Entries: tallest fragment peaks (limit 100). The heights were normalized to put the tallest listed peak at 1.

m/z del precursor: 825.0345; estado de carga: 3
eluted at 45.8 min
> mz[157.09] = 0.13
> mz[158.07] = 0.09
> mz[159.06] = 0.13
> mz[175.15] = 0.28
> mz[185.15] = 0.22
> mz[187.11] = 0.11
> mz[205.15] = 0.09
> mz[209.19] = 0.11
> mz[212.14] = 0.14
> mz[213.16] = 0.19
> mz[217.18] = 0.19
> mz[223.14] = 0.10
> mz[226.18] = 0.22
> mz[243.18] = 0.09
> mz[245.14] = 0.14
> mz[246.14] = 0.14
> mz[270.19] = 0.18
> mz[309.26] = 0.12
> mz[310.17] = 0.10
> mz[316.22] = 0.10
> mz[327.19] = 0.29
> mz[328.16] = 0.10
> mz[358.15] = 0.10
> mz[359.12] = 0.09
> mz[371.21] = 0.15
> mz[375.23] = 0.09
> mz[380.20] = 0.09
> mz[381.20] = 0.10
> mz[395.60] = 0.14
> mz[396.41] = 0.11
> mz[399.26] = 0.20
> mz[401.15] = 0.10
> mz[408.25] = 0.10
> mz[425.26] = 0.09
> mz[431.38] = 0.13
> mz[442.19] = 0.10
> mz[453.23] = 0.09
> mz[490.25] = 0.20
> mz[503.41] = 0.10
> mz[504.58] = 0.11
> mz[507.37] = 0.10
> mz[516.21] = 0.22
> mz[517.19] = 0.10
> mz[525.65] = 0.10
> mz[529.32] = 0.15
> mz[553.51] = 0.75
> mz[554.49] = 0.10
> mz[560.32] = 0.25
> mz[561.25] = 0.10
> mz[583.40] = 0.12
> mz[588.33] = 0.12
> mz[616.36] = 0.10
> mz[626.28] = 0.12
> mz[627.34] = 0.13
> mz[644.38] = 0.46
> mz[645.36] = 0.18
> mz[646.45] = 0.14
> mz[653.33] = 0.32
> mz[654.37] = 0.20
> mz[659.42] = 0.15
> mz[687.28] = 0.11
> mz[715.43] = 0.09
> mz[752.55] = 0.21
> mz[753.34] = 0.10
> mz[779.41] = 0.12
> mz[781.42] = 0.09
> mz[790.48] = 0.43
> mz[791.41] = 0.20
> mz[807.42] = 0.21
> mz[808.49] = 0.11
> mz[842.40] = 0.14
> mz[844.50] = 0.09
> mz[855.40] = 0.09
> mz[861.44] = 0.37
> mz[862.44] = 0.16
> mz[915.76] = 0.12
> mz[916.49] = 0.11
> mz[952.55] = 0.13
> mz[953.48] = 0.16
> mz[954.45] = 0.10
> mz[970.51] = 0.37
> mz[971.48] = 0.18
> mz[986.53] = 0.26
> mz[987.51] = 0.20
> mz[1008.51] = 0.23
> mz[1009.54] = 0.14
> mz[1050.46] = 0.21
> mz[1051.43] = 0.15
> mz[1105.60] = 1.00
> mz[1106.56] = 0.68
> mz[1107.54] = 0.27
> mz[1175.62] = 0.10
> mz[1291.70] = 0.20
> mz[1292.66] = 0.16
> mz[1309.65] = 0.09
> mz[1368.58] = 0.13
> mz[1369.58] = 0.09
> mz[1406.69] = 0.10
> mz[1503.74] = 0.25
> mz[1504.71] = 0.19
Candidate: KPTSDDPNDPDGEPFAHYWER
Reliability: 99%
Monoisotopic mass: 2472.0618 Da
Backbone bonds with an ion: 15 of 20
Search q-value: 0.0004
Protein: Uncharacterized protein (Tb05.29K2.760, Q57VV7)
Observed mass: 2472.082 Da
Marked peaks: 159.06 is Imm-W, 175.15 is y1, 209.19 is b2-17, 226.18 is b2, 309.26 is b3-18, 327.19 is b3 or y4^2, 371.21 is b7^2, 431.38 is y6^2 or y10^3, 490.25 is y3, 529.32 is b5, 553.51 is y8^2, 616.36 is a6, 626.28 is b6-18, 627.34 is b6-17, 644.38 is b6, 645.36 is b6 isotope, 653.33 is y4, 752.55 is y12^2, 790.48 is y5, 791.41 is y5 isotope, 842.40 is b16^2, 855.40 is b8, 861.44 is y6, 862.44 is y6 isotope, 915.76 is y15^2, 970.51 is b9, 971.48 is b9 isotope, 1008.51 is y7, 1009.54 is y7 isotope, 1105.60 is y8, 1106.56 is y8 isotope, 1291.70 is y10, 1292.66 is y10 isotope, 1368.58 is b13, 1369.58 is b13 isotope, 1406.69 is y11, 1503.74 is y12, 1504.71 is y12 isotope

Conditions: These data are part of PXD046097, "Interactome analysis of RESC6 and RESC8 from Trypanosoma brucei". This sample is of Trypanosoma brucei origin. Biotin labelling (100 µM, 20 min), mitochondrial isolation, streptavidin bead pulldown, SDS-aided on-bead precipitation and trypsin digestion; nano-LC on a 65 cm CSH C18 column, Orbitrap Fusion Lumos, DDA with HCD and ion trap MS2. Sample details: strain: procyclic form 29-13; material: mitochondrial extract; extract: streptavidin pulldown of biotinylated proteins; genotype: RESC8-TurboID, RESC14 RNAi. The protease used was trypsin. Fragmentation: HCD; instrument: Orbitrap Fusion Lumos. Low-resolution MS/MS; allow 0.5 m/z on fragment masses.